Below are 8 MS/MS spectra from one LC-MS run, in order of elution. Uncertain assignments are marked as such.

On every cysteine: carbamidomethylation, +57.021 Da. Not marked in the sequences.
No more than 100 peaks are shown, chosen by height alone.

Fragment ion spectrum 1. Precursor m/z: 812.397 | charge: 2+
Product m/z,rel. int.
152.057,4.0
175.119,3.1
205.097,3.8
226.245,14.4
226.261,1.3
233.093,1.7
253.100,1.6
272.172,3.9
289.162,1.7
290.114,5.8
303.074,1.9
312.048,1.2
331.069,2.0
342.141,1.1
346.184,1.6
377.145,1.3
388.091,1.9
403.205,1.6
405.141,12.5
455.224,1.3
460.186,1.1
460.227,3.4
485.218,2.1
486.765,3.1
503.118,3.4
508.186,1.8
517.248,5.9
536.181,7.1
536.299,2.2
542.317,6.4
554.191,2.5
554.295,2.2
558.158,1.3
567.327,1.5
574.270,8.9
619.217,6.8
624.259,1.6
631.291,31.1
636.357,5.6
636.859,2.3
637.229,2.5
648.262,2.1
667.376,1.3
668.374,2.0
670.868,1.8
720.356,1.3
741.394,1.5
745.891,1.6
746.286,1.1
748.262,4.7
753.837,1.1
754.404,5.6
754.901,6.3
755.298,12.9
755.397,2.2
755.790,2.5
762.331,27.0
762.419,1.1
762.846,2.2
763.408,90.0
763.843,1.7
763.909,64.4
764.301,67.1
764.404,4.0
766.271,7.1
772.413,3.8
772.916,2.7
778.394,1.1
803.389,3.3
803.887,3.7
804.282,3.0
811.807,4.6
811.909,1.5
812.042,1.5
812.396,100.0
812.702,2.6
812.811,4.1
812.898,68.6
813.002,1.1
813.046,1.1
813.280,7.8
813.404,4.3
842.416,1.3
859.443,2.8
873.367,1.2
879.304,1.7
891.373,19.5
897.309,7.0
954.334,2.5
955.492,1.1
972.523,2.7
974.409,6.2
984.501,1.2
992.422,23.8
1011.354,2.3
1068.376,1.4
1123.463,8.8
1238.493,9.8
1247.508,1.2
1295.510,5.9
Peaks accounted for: 175.119 [y1 +R] | 272.172 [y2 +P] | 542.317 [y4 +NR] | 859.443 [y7 +TTD] | 972.523 [y8 +L] | 486.765 [y8(2+)] | 536.299 [y9(2+) +V] | 636.357 [y11(2+) +SL] | 842.416 [y7-17] | 955.492 [y8-17] | 670.868 [y12-98(2+)] | 342.141 [b4-98] | 455.224 [b5-98] | 536.181 [b5-17] | 554.295 [b6-98] | 667.376 [b7-98] | 984.501 [b10-98] | 763.408 [precursor-98(2+)] | 803.389 [precursor-18(2+)] | 803.887 [precursor-17(2+)] | 812.396 [precursor(2+)] | 636.859 [y11(2+)+i] | 763.909 [precursor-98(2+)+i] | 812.898 [precursor(2+)+i]
Putative peptide: ANS[+79.9663]SLVLTTDNRPR
Assignment confidence: very likely
Other contenders: ANSS[+79.9663]LVLTTDNRPR, long shot
The fragments leave the site open.
Theoretical neutral mass: 1622.7777 Da
Bond coverage: 7 of 13
Residues whose order the peaks leave open: A1-S3, S4-L5, T8-D10, N11-R12

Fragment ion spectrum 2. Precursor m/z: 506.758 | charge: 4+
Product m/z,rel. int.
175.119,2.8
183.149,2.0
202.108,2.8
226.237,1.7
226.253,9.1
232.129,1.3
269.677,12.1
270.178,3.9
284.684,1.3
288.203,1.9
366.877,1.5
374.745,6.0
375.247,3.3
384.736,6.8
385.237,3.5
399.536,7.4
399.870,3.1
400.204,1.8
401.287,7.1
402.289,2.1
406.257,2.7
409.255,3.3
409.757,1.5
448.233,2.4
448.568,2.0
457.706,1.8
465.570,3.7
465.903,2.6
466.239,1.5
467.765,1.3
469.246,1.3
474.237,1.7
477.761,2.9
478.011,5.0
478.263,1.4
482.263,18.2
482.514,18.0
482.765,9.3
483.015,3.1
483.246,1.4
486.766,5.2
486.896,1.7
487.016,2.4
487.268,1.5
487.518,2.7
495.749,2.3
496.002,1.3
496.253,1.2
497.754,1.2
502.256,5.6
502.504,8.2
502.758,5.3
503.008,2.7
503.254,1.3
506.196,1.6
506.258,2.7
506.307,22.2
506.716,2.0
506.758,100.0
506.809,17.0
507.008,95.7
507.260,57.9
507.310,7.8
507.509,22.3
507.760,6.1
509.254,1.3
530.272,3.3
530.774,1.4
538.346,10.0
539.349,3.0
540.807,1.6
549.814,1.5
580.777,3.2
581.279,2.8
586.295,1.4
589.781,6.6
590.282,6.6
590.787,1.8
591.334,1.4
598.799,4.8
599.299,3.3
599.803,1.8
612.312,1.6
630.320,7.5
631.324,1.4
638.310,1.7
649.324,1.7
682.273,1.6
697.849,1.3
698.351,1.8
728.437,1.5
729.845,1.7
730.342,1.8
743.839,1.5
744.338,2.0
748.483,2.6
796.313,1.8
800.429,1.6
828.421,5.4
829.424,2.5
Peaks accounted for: 175.119 [y1 +R] | 288.203 [y2 +L] | 401.287 [y3 +L] | 538.346 [y4 +H] | 269.677 [y4(2+)] | 748.483 [y6 +PI] | 374.745 [y6(2+)] | 530.272 [y9(2+) +GSS[+79.9663]] | 598.799 [y10(2+) +H] | 399.536 [y10(3+)] | 649.324 [y11(2+) +T] | 697.849 [y12(2+) +P] | 465.570 [y12(3+)] | 630.320 [b6] | 828.421 [b8 +PT] | 483.246 [b9(2+) +H] | 743.839 [b14(2+)] | 409.255 [y7-98(2+)] | 549.814 [y10-98(2+)] | 590.282 [y10-17(2+)] | 612.312 [b6-18] | 474.237 [b9-18(2+)] | 589.781 [b12-98(2+)] | 638.310 [b13-98(2+)] | 800.429 [a8] | 482.263 [precursor-98(4+)] | 502.256 [precursor-18(4+)] | 502.504 [precursor-17(4+)] | 506.758 [precursor(4+)] | 270.178 [y4(2+)+i] | 375.247 [y6(2+)+i] | 399.870 [y10(3+)+i] | 400.204 [y10(3+)+2i] | 402.289 [y3+i] | 409.757 [y7-98(2+)+i] | 465.903 [y12(3+)+i] | 466.239 [y12(3+)+2i] | 482.514 [precursor-98(4+)+i] | 482.765 [precursor-98(4+)+2i] | 483.015 [precursor-98(4+)+3i] | 502.758 [precursor-17(4+)+i] | 503.008 [precursor-17(4+)+2i] | 503.254 [precursor-17(4+)+3i] | 507.008 [precursor(4+)+i] | 507.260 [precursor(4+)+2i] | 507.509 [precursor(4+)+3i] | 530.774 [y9(2+)+i] | 539.349 [y4+i] | 590.787 [y10-17(2+)+i] | 599.299 [y10(2+)+i] | 599.803 [y10(2+)+2i] | 631.324 [b6+i] | 698.351 [y12(2+)+i] | 744.338 [b14(2+)+i] | 829.424 [b8+i]
Putative peptide: SSRPTTPTHGSS[+79.9663]PIHLLR
Assignment confidence: very likely
Theoretical neutral mass: 2023.0000 Da
Bond coverage: 9 of 17
Residues whose order the peaks leave open: S1-T6, G10-S12, P13-I14

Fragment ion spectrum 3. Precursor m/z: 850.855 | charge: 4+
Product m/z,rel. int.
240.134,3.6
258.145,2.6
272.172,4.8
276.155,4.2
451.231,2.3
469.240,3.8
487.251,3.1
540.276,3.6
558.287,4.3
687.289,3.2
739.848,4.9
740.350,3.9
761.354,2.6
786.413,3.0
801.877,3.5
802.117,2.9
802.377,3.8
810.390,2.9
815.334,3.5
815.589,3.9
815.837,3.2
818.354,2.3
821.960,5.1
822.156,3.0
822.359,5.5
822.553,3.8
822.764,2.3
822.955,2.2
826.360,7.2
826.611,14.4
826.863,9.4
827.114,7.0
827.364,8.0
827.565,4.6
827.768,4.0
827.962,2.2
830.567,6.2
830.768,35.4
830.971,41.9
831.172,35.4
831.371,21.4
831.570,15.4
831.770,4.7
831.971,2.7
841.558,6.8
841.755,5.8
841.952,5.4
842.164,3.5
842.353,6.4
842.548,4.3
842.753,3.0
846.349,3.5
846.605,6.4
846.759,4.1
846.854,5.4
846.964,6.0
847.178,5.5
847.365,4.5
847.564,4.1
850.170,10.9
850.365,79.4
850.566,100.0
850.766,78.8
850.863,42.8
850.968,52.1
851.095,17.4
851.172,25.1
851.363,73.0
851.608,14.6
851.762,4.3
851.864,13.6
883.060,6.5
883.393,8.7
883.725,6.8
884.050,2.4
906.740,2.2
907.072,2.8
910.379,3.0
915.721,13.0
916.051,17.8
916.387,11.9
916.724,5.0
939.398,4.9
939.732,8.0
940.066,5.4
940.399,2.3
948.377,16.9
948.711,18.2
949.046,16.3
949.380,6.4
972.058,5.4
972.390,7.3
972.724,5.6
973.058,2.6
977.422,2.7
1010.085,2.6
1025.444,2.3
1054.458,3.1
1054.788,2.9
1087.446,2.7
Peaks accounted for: no assignments
Putative peptide: not identified

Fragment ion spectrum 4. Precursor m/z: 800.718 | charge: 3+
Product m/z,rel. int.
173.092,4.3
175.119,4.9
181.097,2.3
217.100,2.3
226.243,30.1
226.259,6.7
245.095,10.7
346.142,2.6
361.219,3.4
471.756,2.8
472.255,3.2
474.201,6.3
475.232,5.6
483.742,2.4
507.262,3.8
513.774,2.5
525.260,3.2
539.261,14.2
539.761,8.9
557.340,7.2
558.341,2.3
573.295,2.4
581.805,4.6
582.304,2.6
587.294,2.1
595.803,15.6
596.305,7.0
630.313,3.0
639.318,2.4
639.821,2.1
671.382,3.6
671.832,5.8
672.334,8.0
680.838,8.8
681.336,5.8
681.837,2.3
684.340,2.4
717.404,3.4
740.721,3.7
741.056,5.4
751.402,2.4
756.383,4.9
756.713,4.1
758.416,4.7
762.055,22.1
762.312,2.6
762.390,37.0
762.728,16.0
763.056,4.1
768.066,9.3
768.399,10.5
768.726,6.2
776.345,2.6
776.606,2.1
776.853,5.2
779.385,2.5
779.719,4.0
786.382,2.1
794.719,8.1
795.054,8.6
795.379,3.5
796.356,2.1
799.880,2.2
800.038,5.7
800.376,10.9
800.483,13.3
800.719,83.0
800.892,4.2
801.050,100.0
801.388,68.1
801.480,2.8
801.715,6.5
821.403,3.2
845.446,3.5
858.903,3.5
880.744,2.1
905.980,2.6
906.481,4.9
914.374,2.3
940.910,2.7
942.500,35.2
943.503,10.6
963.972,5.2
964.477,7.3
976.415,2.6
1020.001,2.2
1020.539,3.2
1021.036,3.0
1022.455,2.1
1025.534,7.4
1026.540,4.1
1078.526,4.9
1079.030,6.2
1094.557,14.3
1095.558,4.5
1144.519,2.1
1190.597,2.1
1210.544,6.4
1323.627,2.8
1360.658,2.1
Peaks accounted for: 175.119 [y1 +R] | 361.219 [y3 +SV] | 557.340 [y5 +PV] | 671.382 [y6 +N] | 758.416 [y7 +S] | 845.446 [y8 +S] | 942.500 [y9 +P] | 471.756 [y9(2+)] | 1210.544 [y11 +ST[+79.9663]] | 1323.627 [y12 +I] | 858.903 [y15(2+) +HQQ] | 963.972 [y17(2+) +PI] | 1078.526 [y19(2+) +TQ] | 245.095 [b2 +PM[+15.9949]] | 346.142 [b3 +T] | 474.201 [b4 +Q] | 684.340 [b6 +PI] | 821.403 [b7 +H] | 475.232 [b8(2+) +Q] | 539.261 [b9(2+) +Q] | 1190.597 [b10 +I] | 595.803 [b10(2+)] | 639.318 [b11(2+) +S] | 1025.534 [y10-98] | 181.097 [b2-64] | 587.294 [b10-17(2+)] | 630.313 [b11-18(2+)] | 1360.658 [b12-98] | 680.838 [b12-98(2+)] | 217.100 [a2] | 779.385 [precursor-64(3+)] | 794.719 [precursor-18(3+)] | 800.719 [precursor(3+)] | 717.404 [PIHQQI internal] | 472.255 [y9(2+)+i] | 539.761 [b9(2+)+i] | 558.341 [y5+i] | 596.305 [b10(2+)+i] | 639.821 [b11(2+)+i] | 681.336 [b12-98(2+)+i] | 681.837 [b12-98(2+)+2i] | 779.719 [precursor-64(3+)+i] | 795.054 [precursor-18(3+)+i] | 801.050 [precursor(3+)+i] | 801.388 [precursor(3+)+2i] | 801.715 [precursor(3+)+3i] | 943.503 [y9+i] | 964.477 [y17(2+)+i] | 1026.540 [y10-98+i] | 1079.030 [y19(2+)+i]
Putative peptide: PM[+15.9949]TQPIHQQIST[+79.9663]PSSNPVSVR
Assignment confidence: near certain
Theoretical neutral mass: 2399.1305 Da
Bond coverage: 16 of 20
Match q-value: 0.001
Organism: Arabidopsis thaliana
Residues whose order the peaks leave open: P1-M2, P5-I6, P17-V18, S19-V20

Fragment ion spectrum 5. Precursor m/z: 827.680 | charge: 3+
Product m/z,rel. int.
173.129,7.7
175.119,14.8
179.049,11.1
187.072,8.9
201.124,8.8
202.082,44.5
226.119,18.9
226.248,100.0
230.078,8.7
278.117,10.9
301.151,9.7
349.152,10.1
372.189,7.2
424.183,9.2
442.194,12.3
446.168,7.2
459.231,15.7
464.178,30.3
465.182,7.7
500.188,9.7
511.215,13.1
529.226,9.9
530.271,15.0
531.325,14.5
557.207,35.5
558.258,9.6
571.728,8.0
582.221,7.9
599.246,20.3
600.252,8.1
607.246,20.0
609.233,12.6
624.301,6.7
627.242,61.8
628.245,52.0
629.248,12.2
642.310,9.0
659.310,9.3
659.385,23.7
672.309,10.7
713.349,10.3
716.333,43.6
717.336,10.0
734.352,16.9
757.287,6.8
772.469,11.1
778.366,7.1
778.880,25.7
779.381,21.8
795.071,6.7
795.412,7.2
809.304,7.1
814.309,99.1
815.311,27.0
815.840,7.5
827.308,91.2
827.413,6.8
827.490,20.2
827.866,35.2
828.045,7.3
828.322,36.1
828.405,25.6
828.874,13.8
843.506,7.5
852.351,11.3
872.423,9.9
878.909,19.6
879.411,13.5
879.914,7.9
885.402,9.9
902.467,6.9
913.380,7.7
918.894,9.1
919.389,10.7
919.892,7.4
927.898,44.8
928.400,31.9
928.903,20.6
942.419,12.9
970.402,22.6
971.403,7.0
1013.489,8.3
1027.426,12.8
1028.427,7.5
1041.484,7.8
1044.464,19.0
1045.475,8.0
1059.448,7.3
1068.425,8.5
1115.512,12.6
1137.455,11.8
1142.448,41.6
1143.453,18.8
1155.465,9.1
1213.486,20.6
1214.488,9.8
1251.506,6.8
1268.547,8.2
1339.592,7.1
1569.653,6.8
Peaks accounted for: 175.119 [y1 +R] | 500.188 [y4 +GTS[+79.9663]] | 557.207 [y5 +G] | 757.287 [y7 +EA] | 814.309 [y8 +G] | 913.380 [y9 +V] | 970.402 [y10 +G] | 1027.426 [y11 +G] | 1142.448 [y12 +N[+0.9840]] | 571.728 [y12(2+)] | 1213.486 [y13 +A] | 607.246 [y13(2+)] | 927.898 [y19(2+)] | 202.082 [b2 +SN] | 349.152 [b3 +F] | 464.178 [b4 +D] | 627.242 [b5 +Y] | 852.351 [b7 +PQ] | 1068.425 [b9 +SE] | 1155.465 [b10 +S] | 1268.547 [b11 +L] | 1339.592 [b12 +A] | 459.231 [y5-98] | 530.271 [y6-98] | 659.310 [y7-98] | 716.333 [y8-98] | 872.423 [y10-98] | 1044.464 [y12-98] | 1115.512 [y13-98] | 558.258 [y13-98(2+)] | 878.909 [y19-98(2+)] | 918.894 [y19-18(2+)] | 446.168 [b4-18] | 609.233 [b5-18] | 1137.455 [b10-18] | 1251.506 [b11-17] | 599.246 [a5] | 173.129 [SL-28 internal] | 187.072 [AN[+0.9840] internal] | 201.124 [SL internal] | 226.119 [PQ internal] | 230.078 [N[+0.9840]GG internal] | 442.194 [PQSE internal] | 529.226 [PQSES internal] | 642.310 [PQSESL internal] | 465.182 [b4+i] | 600.252 [a5+i] | 628.245 [b5+i] | 629.248 [b5+2i] | 717.336 [y8-98+i] | 815.311 [y8+i] | 879.411 [y19-98(2+)+i] | 879.914 [y19-98(2+)+2i] | 919.389 [y19-18(2+)+i] | 919.892 [y19-18(2+)+2i] | 928.400 [y19(2+)+i] | 928.903 [y19(2+)+2i] | 971.403 [y10+i] | 1028.427 [y11+i] | 1045.475 [y12-98+i] | 1143.453 [y12+i] | 1214.488 [y13+i]
Putative peptide: SNFDYPQSESLAN[+0.9840]GGVGEAGGTS[+79.9663]R
Assignment confidence: very likely
Theoretical neutral mass: 2480.0129 Da
Bond coverage: 17 of 23
Residues whose order the peaks leave open: S1-N2, P6-Q7, S8-E9, E18-A19, G21-S23

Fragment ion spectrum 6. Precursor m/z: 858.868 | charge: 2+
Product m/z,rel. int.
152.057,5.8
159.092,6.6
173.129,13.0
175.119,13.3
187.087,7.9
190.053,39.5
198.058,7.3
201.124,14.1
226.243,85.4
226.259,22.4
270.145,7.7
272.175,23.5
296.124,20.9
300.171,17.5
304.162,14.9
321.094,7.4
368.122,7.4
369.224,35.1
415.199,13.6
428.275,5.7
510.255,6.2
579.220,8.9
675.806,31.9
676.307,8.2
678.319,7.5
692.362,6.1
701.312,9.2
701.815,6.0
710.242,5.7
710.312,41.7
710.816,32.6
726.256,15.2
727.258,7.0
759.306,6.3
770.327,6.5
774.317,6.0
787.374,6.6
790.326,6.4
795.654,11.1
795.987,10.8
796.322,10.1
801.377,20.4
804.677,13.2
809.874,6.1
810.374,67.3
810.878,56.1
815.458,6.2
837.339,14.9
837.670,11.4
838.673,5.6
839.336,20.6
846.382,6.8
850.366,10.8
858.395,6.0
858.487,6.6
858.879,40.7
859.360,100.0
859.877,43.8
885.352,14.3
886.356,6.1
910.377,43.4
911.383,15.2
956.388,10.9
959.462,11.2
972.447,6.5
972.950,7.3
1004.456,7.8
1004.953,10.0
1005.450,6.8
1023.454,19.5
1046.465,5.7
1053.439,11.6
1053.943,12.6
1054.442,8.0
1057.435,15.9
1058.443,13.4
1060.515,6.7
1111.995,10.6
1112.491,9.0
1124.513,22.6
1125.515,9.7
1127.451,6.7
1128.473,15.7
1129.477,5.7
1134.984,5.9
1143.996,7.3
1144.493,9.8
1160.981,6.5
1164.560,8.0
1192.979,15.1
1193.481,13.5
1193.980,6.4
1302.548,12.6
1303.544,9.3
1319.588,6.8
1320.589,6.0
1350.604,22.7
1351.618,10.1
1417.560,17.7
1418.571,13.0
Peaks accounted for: 175.119 [y1 +R] | 272.175 [y2 +P] | 369.224 [y3 +P] | 770.327 [y6 +FSS[+79.9663]] | 885.352 [y7 +D] | 956.388 [y8 +A] | 1057.435 [y9 +T] | 1128.473 [y10 +A] | 1302.548 [y12 +SS] | 1417.560 [y13 +D] | 300.171 [b2 +LW] | 415.199 [b3 +D] | 787.374 [y7-98] | 959.462 [y9-98] | 1319.588 [y13-98] | 809.874 [precursor-98(2+)] | 159.092 [immonium W] | 886.356 [y7+i] | 1058.443 [y9+i] | 1129.477 [y10+i] | 1303.544 [y12+i] | 1320.589 [y13-98+i] | 1418.571 [y13+i]
Putative peptide: LWDSSATADFSS[+79.9663]PPR
Assignment confidence: very likely
Other contenders: LWDSSATADFS[+79.9663]SPPR, long shot
The fragments leave the site open.
Theoretical neutral mass: 1715.7192 Da
Bond coverage: 10 of 14
Residues whose order the peaks leave open: L1-W2, F10-S12

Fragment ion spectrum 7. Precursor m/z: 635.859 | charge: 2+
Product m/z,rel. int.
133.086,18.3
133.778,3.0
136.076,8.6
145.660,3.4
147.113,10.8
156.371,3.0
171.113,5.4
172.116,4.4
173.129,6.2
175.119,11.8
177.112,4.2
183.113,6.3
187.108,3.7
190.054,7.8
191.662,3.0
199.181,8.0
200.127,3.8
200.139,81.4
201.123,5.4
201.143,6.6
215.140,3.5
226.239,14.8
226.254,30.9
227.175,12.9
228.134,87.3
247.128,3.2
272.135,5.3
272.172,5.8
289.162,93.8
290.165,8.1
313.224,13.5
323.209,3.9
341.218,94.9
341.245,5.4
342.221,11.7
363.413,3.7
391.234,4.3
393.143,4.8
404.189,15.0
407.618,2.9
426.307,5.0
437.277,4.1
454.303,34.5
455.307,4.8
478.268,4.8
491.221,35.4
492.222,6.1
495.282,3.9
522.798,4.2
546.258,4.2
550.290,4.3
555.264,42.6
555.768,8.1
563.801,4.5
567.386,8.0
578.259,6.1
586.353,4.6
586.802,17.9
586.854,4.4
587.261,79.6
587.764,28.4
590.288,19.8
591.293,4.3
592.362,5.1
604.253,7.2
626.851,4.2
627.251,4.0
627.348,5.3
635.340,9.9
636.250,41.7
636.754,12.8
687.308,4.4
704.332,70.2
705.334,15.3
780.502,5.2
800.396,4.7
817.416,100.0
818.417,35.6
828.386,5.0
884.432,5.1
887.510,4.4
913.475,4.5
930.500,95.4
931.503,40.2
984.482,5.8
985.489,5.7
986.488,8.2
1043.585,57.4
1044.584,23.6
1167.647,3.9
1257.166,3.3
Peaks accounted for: 175.119 [y1 +R] | 289.162 [y2 +N] | 404.189 [y3 +N[+0.9840]] | 491.221 [y4 +S] | 590.288 [y5 +V] | 704.332 [y6 +N] | 817.416 [y7 +L] | 930.500 [y8 +L] | 1043.585 [y9 +L] | 228.134 [b2 +NL] | 341.218 [b3 +L] | 454.303 [b4 +L] | 567.386 [b5 +L] | 780.502 [b7 +NV] | 272.135 [y2-17] | 687.308 [y6-17] | 800.396 [y7-17] | 913.475 [y8-17] | 323.209 [b3-18] | 437.277 [b4-17] | 200.139 [a2] | 313.224 [a3] | 426.307 [a4] | 626.851 [precursor-18(2+)] | 627.348 [precursor-17(2+)] | 187.108 [VS internal] | 199.181 [LL-28 internal] | 227.175 [LL internal] | 201.143 [a2+i] | 290.165 [y2+i] | 342.221 [b3+i] | 455.307 [b4+i] | 492.222 [y4+i] | 591.293 [y5+i] | 705.334 [y6+i] | 818.417 [y7+i] | 931.503 [y8+i] | 1044.584 [y9+i]
Putative peptide: NLLLLNVSN[+0.9840]NR
Assignment confidence: near certain
Theoretical neutral mass: 1269.7041 Da
Bond coverage: 9 of 10
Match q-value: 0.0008
Residues whose order the peaks leave open: N1-L2

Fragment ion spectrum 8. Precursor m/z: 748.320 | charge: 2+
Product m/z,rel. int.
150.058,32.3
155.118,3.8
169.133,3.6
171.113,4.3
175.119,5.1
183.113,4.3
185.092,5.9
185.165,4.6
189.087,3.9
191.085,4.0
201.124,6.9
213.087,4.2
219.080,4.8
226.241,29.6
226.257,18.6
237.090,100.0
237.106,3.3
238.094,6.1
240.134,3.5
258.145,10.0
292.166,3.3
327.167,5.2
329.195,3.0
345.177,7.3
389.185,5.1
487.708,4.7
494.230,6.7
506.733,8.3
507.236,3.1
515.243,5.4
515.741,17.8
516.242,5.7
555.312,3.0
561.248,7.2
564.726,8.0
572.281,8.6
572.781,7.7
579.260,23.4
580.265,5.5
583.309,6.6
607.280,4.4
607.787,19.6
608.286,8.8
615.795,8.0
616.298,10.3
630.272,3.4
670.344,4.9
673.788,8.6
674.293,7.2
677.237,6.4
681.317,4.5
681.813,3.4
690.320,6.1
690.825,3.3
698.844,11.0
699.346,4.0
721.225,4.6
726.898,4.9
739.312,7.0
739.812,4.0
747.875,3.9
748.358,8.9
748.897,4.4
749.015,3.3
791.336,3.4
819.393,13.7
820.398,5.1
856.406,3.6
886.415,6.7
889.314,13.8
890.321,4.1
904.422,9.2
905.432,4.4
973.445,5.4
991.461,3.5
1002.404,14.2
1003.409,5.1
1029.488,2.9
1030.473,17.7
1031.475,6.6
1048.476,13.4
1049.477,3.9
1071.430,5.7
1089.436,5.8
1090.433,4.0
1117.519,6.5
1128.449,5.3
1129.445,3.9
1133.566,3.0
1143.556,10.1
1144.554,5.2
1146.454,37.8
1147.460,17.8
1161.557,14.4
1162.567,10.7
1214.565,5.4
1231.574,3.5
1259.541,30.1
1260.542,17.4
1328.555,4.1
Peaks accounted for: 150.058 [y1 +M] | 237.090 [y2 +S] | 494.230 [y5 +SGL] | 819.393 [y8 +PDI] | 292.166 [b2 +KY] | 677.237 [b5 +SS[+79.9663]M] | 889.314 [b7 +PD] | 1002.404 [b8 +I] | 1089.436 [b9 +S] | 1146.454 [b10 +G] | 1259.541 [b11 +L] | 630.272 [b11(2+)] | 673.788 [b12(2+) +S] | 219.080 [y2-18] | 389.185 [y4-18] | 579.260 [b5-98] | 791.336 [b7-98] | 904.422 [b8-98] | 991.461 [b9-98] | 1071.430 [b9-18] | 1048.476 [b10-98] | 1128.449 [b10-18] | 564.726 [b10-18(2+)] | 1161.557 [b11-98] | 1328.555 [b12-18] | 739.312 [precursor-18(2+)] | 171.113 [GL internal] | 183.113 [IS-18 internal] | 185.092 [PD-28 internal] | 201.124 [IS internal] | 213.087 [PD internal] | 240.134 [ISG-18 internal] | 258.145 [ISG internal] | 345.177 [SGLS internal] | 583.309 [PDISGL internal] | 238.094 [y2+i] | 580.265 [b5-98+i] | 674.293 [b12(2+)+i] | 739.812 [precursor-18(2+)+i] | 820.398 [y8+i] | 890.321 [b7+i] | 905.432 [b8-98+i] | 1003.409 [b8+i] | 1049.477 [b10-98+i] | 1090.433 [b9+i] | 1129.445 [b10-18+i] | 1147.460 [b10+i] | 1162.567 [b11-98+i] | 1260.542 [b11+i]
Putative peptide: KYSS[+79.9663]MPDISGLSM
Assignment confidence: toss-up
Other contenders: KYS[+79.9663]SMPDISGLSM, toss-up
The fragments leave the site open.

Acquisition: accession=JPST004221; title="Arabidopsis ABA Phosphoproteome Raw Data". The biological material was derived from Arabidopsis thaliana. Sample details: strain: Col-0; genotype: wild type; material: root; treatment: abscisic acid (ABA); dose: 50 µM; time: 0 min; extract: phosphopeptide enrichment (HAMMOC). For digestion, trypsin was used. Acquired on Q Exactive with HCD.